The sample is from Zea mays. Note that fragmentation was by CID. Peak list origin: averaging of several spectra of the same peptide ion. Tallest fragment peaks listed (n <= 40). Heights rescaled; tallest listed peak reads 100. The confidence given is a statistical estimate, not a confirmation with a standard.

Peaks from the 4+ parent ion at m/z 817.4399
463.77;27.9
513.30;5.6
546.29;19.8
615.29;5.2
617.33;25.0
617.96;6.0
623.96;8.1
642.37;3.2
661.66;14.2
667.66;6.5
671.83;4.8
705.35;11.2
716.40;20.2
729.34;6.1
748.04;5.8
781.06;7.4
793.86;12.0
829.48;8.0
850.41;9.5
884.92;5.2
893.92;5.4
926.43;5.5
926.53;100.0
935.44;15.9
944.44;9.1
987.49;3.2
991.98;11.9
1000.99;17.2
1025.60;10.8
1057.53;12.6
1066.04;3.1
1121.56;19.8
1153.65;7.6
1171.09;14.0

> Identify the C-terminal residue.
Arginine [R].

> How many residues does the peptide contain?
Residue count: 31.

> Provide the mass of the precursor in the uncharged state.
Take the m/z, subtract 1.00728, multiply what remains by 4, and you get 3265.730 Da.

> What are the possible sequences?
GGLVHPHTSVEDLDELSTLLQVPLVAGTVNR
Match probability: 0.99
Alternative assignments: none found

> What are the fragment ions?
463.77 (y9(2+)) | 513.30 (y10(2+)) | 546.29 (y5) | 615.29 (b12(2+)) | 617.33 (y6) | 667.66 (b19(3+)) | 671.83 (b13(2+)) | 705.35 (b20(3+)) | 716.40 (y7) | 729.34 (b14(2+)) | 748.04 (b21(3+)) | 781.06 (b22(3+)) | 793.86 (b15(2+)) | 829.48 (y8) | 850.41 (b16(2+)) | 884.92 (b17-H2O(2+)) | 893.92 (b17(2+)) | 926.53 (y9) | 935.44 (b18-H2O(2+)) | 944.44 (b18(2+)) | 991.98 (b19-H2O(2+)) | 1000.99 (b19(2+)) | 1025.60 (y10) | 1057.53 (b20(2+)) | 1121.56 (b21(2+)) | 1153.65 (y11) | 1171.09 (b22(2+))

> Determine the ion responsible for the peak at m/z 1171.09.
At m/z 1171.09: b22(2+), corresponding to the first 22 residues (GGLVHPHTSVEDLDELSTLLQV), charge 2+.